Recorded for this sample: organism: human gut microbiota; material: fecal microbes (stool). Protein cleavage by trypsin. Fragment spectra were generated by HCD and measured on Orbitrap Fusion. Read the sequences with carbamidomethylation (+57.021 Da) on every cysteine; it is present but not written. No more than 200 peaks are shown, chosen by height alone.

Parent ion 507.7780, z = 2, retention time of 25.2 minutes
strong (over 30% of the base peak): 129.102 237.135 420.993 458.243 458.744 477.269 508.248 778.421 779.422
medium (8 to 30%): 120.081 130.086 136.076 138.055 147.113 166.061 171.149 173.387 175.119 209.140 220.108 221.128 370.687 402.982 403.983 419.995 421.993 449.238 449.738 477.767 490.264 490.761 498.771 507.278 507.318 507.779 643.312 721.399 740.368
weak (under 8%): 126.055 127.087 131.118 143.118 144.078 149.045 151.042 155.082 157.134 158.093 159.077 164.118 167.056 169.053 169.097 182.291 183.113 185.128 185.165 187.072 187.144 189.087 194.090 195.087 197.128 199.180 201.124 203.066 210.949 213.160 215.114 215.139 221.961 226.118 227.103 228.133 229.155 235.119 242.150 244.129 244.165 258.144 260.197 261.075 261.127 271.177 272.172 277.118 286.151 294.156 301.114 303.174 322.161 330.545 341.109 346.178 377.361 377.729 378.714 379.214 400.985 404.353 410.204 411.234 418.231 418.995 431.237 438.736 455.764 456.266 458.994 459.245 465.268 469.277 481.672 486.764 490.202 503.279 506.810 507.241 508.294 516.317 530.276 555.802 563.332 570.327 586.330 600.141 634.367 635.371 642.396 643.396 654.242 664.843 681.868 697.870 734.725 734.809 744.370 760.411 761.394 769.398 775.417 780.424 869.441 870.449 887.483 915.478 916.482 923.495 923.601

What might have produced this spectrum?
VHGSALFQR (prob. 99%)

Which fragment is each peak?
175.119 is y1 +R; 303.174 is y2 +Q; 563.332 is y4 +LF; 634.367 is y5 +A; 721.399 is y6 +S; 778.421 is y7 +G; 915.478 is y8 +H; 458.243 is y8(2+); 237.135 is b2 +VH; 294.156 is b3 +G; 158.093 is y1-NH3; 286.151 is y2-NH3; 760.411 is y7-H2O; 761.394 is y7-NH3; 449.238 is y8-H2O(2+); 209.140 is a2; 498.771 is p-H2O(2+); 507.779 is p(2+); 120.081 is imm F; 449.738 is y8-H2O(2+)+i; 458.744 is y8(2+)+i; 459.245 is y8(2+)+2i; 635.371 is y5+i; 779.422 is y7+i; 780.424 is y7+2i; 916.482 is y8+i

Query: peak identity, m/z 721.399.
The ion y6 accounts for m/z 721.399: the last 6 residues (SALFQR), charge 1+.

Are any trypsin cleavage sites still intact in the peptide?
No missed cleavages.

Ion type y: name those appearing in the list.
y1, y2, y4, y5, y6, y7 and y8.